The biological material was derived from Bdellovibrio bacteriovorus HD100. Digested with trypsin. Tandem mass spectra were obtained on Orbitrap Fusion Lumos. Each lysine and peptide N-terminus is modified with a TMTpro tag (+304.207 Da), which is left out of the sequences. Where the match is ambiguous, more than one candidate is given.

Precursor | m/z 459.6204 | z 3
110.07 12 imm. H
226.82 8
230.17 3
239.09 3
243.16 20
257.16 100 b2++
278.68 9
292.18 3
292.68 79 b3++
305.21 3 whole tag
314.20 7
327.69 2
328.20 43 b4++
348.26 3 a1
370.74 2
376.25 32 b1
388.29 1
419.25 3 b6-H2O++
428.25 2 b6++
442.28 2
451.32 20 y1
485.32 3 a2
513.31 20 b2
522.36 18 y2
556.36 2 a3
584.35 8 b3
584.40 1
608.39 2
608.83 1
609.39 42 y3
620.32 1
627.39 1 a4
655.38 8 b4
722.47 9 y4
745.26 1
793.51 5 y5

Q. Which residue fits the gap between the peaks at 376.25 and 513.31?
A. A residue mass of 137.06, that of histidine (H), matches the observed gap of 137.06.

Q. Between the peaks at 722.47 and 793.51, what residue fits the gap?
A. Between the peaks lies a gap of 71.04, matching alanine (A), for which the residue mass is 71.04.

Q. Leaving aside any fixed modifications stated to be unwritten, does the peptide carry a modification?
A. No.

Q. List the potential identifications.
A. AHAAISAK [almost certain, 99%]